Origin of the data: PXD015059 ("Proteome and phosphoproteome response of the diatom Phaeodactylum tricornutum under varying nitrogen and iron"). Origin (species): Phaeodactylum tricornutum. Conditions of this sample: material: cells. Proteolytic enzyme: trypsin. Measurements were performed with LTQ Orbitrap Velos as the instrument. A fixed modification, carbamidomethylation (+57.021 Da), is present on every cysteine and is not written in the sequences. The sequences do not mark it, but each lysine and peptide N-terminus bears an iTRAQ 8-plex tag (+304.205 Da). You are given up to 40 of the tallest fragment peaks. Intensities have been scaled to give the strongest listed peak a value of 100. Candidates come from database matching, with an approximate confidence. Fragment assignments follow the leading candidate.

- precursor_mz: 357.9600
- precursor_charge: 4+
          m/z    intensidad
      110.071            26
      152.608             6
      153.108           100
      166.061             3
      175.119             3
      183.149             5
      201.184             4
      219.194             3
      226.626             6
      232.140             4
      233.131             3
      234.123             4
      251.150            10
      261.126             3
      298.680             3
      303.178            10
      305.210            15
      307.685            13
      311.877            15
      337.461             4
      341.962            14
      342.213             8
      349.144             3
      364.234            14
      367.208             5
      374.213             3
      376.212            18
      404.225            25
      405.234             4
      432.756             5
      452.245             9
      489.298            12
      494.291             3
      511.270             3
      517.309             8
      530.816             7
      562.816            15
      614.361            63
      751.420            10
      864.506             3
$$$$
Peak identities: imm(H) (110.071), y1 (175.119), y2 (232.140), internal LH (251.150), y6-H2O^2 (298.680), y3 (303.178), cleaved tag (305.210), y6^2 (307.685), parent-CH4SO^4 (341.962), parent-CH4SO^4 isotope (342.213), internal ILH (364.234), y7-H2O^2 (367.208), y7^2 (376.212), y4 (404.225), y8^2 (432.756), b1 (452.245), y9^2 (489.298), y5 (517.309), y6 (614.361), y7 (751.420), y8 (864.506)
Best candidate: M[Oxidation]ILHPLTAGR
Estimated confidence: firm, 99%
Elemental formula: C56[13C]7H109N18[15N]O16S | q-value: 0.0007 | Protein match: Uncharacterized protein (PTTT1_LOCUS3118, A0A8J9TDB0) | Position in protein: 539-548 | Organism: Phaeodactylum tricornutum | Order not shown by the fragments: none